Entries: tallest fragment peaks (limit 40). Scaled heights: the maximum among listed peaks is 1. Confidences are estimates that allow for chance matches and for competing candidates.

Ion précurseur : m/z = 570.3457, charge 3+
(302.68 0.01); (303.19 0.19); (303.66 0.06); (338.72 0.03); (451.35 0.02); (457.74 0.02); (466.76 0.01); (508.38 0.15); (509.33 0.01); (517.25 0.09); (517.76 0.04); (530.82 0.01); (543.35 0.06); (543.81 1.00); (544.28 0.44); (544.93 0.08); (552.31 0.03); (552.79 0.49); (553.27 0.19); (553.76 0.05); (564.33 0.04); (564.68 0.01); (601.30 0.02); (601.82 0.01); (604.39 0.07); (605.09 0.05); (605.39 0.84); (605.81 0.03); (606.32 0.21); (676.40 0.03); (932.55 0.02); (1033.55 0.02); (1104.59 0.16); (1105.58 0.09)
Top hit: (+304.21)-IQLSWTAPGK(+304.21), 99%
PTMs: a TMTpro tag on the N-terminus and a TMTpro tag on K10
Formula: C67[13C]14H131N15[15N]4O20
Precursor error: -0.9 ppm
Explained intensity: 68%
Backbone bonds with an ion: 5 of 9
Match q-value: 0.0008
Source protein: VWFA domain-containing protein (LOC715292, F6Q2F7)
Residues: 816-825
Protein's organism: Macaca mulatta
Observed mass: 1708.015 Da
What each peak is: 451.35 y_1 +K(+304.21); 508.38 y_2 +G; 605.39 y_3 +P; 303.19 y_3++; 676.40 y_4 +A; 338.72 y_4++; 932.55 b_5; 1033.55 b_6 +T; 1104.59 b_7 +A; 552.79 b_7++; 543.81 b_7-H2O++; 564.33 parent-H2O+++; 509.33 y_2 isotope; 1105.58 b_7 isotope

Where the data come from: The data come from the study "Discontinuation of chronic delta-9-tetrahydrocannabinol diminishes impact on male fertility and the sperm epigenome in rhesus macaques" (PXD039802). Organism: Macaca mulatta. Recorded for this sample: run type: fraction series; material: seminal fluid; mixed conditions: pre-THC, moderate THC, heavy THC and post-discontinuation samples plus pooled reference. Proteins were proteolysed with trypsin. Acquisition instrument: Orbitrap Fusion. Fragments were measured at unit resolution, so match them within 0.5 m/z.